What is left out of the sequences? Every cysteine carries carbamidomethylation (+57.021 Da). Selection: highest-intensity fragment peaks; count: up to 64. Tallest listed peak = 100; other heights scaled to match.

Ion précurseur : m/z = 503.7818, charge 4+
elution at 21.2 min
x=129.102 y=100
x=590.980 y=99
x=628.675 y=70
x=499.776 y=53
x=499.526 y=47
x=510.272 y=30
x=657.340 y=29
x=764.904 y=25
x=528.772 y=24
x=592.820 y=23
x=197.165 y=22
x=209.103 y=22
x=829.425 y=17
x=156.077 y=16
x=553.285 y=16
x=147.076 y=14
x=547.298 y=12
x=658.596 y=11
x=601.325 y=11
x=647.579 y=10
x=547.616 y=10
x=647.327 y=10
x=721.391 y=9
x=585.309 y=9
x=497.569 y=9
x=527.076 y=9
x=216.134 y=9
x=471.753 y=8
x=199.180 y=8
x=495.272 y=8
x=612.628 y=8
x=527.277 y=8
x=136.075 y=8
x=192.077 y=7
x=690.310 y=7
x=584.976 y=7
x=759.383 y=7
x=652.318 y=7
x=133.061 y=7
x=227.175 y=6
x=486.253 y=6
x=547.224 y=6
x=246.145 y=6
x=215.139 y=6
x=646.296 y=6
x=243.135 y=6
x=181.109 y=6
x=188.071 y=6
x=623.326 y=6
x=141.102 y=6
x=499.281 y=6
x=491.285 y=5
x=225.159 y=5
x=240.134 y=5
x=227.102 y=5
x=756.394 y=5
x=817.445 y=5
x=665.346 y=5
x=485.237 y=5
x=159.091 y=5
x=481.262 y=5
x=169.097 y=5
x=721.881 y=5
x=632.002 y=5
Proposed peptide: KILESKEKNTQGPRMPR (prob. 99%)
Modified residues: none
Molecular formula: C85H150N28O26S
Mass error: -0.8 ppm
Share of listed intensity explained: 54%
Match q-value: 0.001
From protein: GTP-binding protein 4 (GTPBP4, Q9BZE4)
Residues: 494-510
Taxon: Homo sapiens
Peptide ends: one end was not made by the enzyme
Assigned peaks:
mz,ion
199.180,internal IL-CO
215.139,internal LE-CO
216.134,internal SK
225.159,b2-NH3+
227.175,internal IL
243.135,internal LE
471.753,y8++
481.262,y12+++
499.281,precursor-H2O++++
499.526,precursor-NH3++++
499.776,precursor-NH3++++ isotope
510.272,y13+++
528.772,y9++
553.285,y14+++
590.980,y15+++
592.820,y10++
628.675,y16+++
657.340,y11++
721.391,y12++
756.394,y13-NH3++
764.904,y13++
829.425,y14++

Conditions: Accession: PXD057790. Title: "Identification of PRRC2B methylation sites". Sample species: Homo sapiens. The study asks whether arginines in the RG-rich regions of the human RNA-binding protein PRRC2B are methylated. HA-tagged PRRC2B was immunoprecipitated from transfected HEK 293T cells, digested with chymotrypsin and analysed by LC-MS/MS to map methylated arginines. Experimental condition: strain: HEK 293T; extract: chymotrypsin digest. Digestion of the proteins employed chymotrypsin. For these measurements the instrument was Q Exactive and fragmentation was done by HCD.